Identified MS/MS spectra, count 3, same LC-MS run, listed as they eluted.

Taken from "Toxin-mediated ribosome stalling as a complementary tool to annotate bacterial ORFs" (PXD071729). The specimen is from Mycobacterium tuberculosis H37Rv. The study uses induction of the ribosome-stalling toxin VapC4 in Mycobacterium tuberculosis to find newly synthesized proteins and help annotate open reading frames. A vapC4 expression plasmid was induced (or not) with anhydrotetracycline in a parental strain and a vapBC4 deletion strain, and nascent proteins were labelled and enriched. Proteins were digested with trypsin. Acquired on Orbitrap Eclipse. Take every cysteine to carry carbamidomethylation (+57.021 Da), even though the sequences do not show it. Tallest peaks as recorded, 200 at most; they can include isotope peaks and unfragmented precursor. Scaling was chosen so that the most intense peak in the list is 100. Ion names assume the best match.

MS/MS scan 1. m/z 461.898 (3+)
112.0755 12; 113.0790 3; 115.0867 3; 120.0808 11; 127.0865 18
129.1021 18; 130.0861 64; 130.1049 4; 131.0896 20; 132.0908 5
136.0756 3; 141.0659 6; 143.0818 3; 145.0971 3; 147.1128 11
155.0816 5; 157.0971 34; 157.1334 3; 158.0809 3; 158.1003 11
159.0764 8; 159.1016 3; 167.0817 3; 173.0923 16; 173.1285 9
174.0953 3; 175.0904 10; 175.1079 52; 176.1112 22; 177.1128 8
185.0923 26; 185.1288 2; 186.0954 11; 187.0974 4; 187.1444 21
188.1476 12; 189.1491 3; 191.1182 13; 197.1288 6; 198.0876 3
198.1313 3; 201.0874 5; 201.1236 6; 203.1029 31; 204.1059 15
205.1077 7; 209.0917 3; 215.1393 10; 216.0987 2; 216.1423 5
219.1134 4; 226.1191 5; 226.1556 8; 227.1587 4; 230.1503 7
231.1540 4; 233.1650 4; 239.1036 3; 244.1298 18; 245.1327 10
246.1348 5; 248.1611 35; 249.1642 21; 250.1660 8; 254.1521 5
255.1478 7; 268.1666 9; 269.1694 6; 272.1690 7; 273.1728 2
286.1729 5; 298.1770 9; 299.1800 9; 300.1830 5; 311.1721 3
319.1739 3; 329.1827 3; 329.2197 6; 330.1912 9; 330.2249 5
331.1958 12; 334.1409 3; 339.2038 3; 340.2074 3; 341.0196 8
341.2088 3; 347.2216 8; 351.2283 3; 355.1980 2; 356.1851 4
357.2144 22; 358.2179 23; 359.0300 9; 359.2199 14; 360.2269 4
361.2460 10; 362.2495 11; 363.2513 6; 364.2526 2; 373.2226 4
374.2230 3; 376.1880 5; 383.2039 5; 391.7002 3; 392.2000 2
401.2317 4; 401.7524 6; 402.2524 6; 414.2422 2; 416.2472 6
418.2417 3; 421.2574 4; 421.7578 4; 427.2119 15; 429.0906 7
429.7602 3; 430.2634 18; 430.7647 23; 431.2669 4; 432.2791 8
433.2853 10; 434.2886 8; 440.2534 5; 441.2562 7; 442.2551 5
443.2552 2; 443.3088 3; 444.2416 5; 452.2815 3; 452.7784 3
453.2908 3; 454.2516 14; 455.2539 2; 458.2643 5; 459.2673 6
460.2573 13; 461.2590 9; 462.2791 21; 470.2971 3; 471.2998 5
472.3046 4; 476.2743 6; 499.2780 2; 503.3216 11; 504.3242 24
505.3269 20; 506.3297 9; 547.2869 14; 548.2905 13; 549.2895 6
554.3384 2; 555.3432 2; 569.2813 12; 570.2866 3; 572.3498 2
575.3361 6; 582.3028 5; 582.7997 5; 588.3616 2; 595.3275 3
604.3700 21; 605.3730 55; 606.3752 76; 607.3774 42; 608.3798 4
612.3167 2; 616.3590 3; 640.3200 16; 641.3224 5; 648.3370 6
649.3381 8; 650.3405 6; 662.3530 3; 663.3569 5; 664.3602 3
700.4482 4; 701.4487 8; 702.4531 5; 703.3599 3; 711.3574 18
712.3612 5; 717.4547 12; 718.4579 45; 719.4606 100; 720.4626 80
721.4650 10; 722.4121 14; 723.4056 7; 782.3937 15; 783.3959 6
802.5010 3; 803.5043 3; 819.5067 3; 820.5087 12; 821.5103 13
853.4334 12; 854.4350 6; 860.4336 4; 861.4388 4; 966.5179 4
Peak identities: 175.0904 a2, 356.1851 y7^2, 391.7002 y8^2, 392.2000 y8^2 13C, 454.2516 y4, 455.2539 y4 13C, 569.2813 y5, 570.2866 y5 13C, 582.3028 y12-H2O^2, 582.7997 y12-H2O^2 13C, 640.3200 y6, 641.3224 y6 13C, 711.3574 y7, 712.3612 y7 13C, 782.3937 y8, 783.3959 y8 13C, 853.4334 y9, 854.4350 y9 13C, 966.5179 y10
First choice: AMQSLAAAADAAHR, 90%

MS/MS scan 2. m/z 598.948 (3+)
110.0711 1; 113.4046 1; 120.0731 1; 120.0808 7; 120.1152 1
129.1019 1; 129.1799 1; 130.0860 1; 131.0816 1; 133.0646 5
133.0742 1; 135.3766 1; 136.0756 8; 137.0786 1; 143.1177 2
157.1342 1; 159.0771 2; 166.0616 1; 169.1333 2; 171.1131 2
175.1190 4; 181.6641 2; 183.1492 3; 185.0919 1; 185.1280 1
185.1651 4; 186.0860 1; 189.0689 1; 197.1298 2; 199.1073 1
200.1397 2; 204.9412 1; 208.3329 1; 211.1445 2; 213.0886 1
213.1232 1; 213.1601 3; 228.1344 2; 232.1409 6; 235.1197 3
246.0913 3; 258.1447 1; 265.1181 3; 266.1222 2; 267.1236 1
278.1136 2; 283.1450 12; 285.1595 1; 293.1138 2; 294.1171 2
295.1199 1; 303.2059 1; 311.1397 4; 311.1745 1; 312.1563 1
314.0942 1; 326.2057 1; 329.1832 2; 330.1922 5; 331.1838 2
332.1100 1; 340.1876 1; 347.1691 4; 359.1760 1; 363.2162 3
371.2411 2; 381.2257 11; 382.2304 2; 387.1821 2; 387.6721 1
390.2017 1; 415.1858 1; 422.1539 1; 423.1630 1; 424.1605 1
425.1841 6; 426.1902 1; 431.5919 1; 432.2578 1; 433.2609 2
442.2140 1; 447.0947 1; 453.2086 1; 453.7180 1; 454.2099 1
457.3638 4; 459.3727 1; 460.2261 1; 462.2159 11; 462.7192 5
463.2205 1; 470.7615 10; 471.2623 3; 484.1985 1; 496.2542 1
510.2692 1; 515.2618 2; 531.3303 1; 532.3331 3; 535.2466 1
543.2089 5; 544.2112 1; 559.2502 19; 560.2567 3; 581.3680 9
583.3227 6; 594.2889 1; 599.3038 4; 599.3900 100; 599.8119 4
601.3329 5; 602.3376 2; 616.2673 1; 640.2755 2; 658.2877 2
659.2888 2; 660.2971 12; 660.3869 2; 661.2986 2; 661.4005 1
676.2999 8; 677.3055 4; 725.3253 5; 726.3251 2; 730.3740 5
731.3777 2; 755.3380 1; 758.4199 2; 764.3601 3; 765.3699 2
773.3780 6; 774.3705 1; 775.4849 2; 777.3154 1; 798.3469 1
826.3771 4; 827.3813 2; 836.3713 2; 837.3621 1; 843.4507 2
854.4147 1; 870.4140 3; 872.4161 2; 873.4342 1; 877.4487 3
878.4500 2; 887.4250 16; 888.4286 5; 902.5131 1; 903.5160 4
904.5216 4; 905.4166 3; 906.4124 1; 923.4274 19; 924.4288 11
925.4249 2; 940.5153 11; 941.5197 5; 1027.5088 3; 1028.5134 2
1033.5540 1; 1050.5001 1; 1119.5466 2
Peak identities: 110.0711 imm. H, 129.1019 y1-H2O, 130.0860 y1-NH3, 189.0689 b2, 228.1344 int(GGL), 246.0913 b3, 312.1563 int(DPV), 329.1832 int(GGLT), 331.1838 a4, 359.1760 b4, 363.2162 y3-H2O, 381.2257 y3, 382.2304 y3 13C, 415.1858 int(TTDP), 442.2140 b5-H2O, 453.2086 y9-H2O^2, 460.2261 b5, 462.2159 y9^2, 462.7192 y9^2 13C, 463.2205 y9^2 13C2, 496.2542 y4, 543.2089 int(PTGGDD), 544.2112 int(PTGGDD) 13C, 658.2877 b7-H2O, 659.2888 b7-H2O 13C, 676.2999 b7, 677.3055 b7 13C, 725.3253 y7, 726.3251 y7 13C, 755.3380 b8-H2O, 826.3771 y8, 827.3813 y8 13C, 854.4147 b9-H2O, 872.4161 b9, 905.4166 y9-H2O, 906.4124 y9-H2O 13C, 923.4274 y9, 924.4288 y9 13C, 925.4249 y9 13C2, 1119.5466 y11
First choice: MGGLTTDPVPTGGDDPHK, 99%
Likely also present: FYNLTPDDGR, 2+, precursor 599.28. Ions: 175.1190 y1, 232.1409 y2, 311.1397 b2, 347.1691 y3, 425.1841 b3, 559.2502 y5, 660.2971 y6, 773.3780 y7, 887.4250 y8

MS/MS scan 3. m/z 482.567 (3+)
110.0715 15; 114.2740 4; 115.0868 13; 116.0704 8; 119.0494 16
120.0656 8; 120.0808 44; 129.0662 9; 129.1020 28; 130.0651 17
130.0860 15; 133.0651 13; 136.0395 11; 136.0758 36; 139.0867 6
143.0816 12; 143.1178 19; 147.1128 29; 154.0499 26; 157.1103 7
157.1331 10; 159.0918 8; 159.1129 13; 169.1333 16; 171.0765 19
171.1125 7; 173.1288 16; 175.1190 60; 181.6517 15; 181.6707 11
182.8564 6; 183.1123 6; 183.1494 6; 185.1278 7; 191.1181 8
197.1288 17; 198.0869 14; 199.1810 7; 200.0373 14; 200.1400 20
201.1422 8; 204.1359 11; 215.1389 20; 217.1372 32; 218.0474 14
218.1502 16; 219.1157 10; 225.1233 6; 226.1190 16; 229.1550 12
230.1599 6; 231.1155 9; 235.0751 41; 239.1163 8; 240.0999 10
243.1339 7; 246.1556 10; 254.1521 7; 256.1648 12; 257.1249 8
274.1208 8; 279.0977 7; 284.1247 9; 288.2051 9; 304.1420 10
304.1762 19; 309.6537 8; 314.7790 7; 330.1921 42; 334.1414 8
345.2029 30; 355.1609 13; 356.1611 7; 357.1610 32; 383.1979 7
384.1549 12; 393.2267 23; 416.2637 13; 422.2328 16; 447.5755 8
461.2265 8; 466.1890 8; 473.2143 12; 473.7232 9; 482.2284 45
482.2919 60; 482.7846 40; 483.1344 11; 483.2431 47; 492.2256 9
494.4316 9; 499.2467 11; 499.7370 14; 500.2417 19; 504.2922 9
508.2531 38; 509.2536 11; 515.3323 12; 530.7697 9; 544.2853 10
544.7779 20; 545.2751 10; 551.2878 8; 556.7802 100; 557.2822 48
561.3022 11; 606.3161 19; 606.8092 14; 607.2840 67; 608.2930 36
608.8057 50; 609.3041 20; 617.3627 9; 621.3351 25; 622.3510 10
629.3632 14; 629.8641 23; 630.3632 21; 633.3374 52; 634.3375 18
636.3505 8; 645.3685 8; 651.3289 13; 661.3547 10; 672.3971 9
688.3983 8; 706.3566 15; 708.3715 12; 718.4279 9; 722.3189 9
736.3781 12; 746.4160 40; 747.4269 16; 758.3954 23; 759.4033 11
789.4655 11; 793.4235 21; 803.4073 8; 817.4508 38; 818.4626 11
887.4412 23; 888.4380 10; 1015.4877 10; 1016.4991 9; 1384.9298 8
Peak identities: 110.0715 imm. H, 120.0808 imm. F, 157.1103 y1-H2O, 171.0765 b2-CH4SO, 175.1190 y1, 235.0751 b2, 246.1556 y2, 334.1414 b3, 355.1609 int(PQE), 356.1611 int(PQE) 13C, 393.2267 y3, 499.2467 y8-H2O^2, 499.7370 y8-NH3^2, 508.2531 y4, 509.2536 y4 13C, 556.7802 y9^2, 557.2822 y9^2 13C, 606.3161 y10^2, 621.3351 y5, 758.3954 y6, 759.4033 y6 13C, 887.4412 y7, 888.4380 y7 13C, 1015.4877 y8, 1016.4991 y8 13C
First choice: SM(+15.99)VPQEHLDFAR, 99%